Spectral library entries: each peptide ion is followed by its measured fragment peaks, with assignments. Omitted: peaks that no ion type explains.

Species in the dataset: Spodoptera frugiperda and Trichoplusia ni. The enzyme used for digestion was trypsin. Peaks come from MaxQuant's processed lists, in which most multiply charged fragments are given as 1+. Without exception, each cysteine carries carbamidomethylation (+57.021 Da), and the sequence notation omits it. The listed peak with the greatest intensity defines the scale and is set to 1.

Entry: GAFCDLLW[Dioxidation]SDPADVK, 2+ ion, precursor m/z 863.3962
120.0810: 1.00 = immonium F / 129.0659: 0.08 = b2+ / 129.1023: 0.43 = y1-H2O+ / 130.0864: 0.25 = y1-NH3+
133.0430: 0.21 = immonium C(cam) / 147.1127: 0.50 = y1+ / 246.1811: 0.23 = y2+ / 276.1336: 0.11 = b3+
284.1246: 0.28 = int DPA / 361.2086: 0.07 = y3+ / 383.1924: 0.16 = int PADV / 389.1481: 0.15 = int CDL
423.1334: 0.18 = int FCD / 529.2984: 0.85 = y5+ / 731.3545: 0.09 = y7+ / 932.4010: 0.10 = y8-NH3+
949.4268: 0.14 = y8+ / 1062.5028: 0.17 = y9+ / 1290.6226: 0.12 = y11+
Match probability: 0.90

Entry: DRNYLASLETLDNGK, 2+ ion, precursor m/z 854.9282
129.1024: 1.00 = y1-H2O+ / 130.0863: 0.44 = y1-NH3+ / 136.0755: 0.39 = immonium Y / 147.1129: 0.80 = y1+
186.1235: 0.24 = y2-H2O+ / 187.1439: 0.27 = int TL-CO / 201.1232: 0.21 = int SL / 204.1343: 0.94 = y2+
215.1392: 0.39 = int TL / 230.0772: 0.14 = int DN / 255.1093: 0.24 = b2-NH3+ / 278.1146: 0.15 = int NY
301.1513: 0.43 = y3-NH3+ / 318.1776: 0.83 = y3+ / 369.1513: 0.12 = b3-NH3+ / 416.1765: 0.33 = y4-NH3+
433.2028: 0.55 = y4+ / 546.2900: 0.17 = y5+ / 647.3382: 0.29 = y6+ / 662.3228: 0.36 = b5+
705.3660: 0.14 = a6+ / 733.3609: 0.45 = b6+ / 820.3953: 0.34 = b7+ / 905.4860: 0.33 = a8+
915.4727: 0.13 = b8-H2O+ / 933.4809: 0.42 = b8+ / 1034.5311: 0.24 = a9+ / 1062.5200: 0.67 = b9+
1145.5591: 0.26 = b10-H2O+ / 1163.5693: 0.36 = b10+ / 1276.6659: 0.23 = b11+ / 1391.6790: 0.96 = b12+
1505.7321: 0.22 = b13+ / 1593.8203: 0.30 = y14+
Match probability: 0.99

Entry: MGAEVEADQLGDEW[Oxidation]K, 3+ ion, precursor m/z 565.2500
129.1024: 1.00 = y1-H2O+ / 130.0865: 0.54 = y1-NH3+ / 147.1129: 0.91 = y1+ / 189.0704: 0.36 = b2+
260.1064: 0.26 = b3+ / 331.1768: 0.83 = y2-H2O+ / 349.1872: 0.35 = y2+ / 389.1486: 0.40 = b4+
460.2224: 0.45 = y3-H2O+ / 488.2186: 0.26 = b5+ / 650.2766: 0.91 = y5+ / 763.3615: 0.31 = y6+
874.3917: 0.16 = y7-NH3+
Match probability: 0.90